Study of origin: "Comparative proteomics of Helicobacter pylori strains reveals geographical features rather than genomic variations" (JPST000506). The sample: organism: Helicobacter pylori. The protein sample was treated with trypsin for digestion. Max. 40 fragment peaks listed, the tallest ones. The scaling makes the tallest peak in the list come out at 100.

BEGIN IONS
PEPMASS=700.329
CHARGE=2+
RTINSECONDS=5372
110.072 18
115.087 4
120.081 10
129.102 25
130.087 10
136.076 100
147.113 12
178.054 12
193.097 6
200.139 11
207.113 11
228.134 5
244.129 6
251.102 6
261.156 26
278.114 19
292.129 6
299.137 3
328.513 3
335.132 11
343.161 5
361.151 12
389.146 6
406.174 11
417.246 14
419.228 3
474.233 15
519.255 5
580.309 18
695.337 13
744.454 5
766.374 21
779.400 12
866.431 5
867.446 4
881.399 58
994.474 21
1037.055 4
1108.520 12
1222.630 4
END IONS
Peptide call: AGYNLDADYGVNK - high
Mods: none | Calculated mass: 1398.6416 Da | Cleavages seen: 9 of 12 | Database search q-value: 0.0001 | Precursor neutral mass: 1398.643 Da | Residues the ladder does not order: A1-Y3, G10-V11
Annotated peaks: y(1)-H2O = 129.102, y(1)-NH3 = 130.087, imm Y = 136.076, y(1) = 147.113, int. NL-CO = 200.139, int. NL = 228.134, y(2)-NH3 = 244.129, y(2) = 261.156, int. YN = 278.114, b(3) = 292.129, int. GYN = 335.132, int. NLD = 343.161, b(4)-NH3 = 389.146, b(4) = 406.174, y(4) = 417.246, b(5) = 519.255, y(5) = 580.309, y(6) = 695.337, y(7) = 766.374, y(8) = 881.399, y(9) = 994.474, y(10) = 1108.520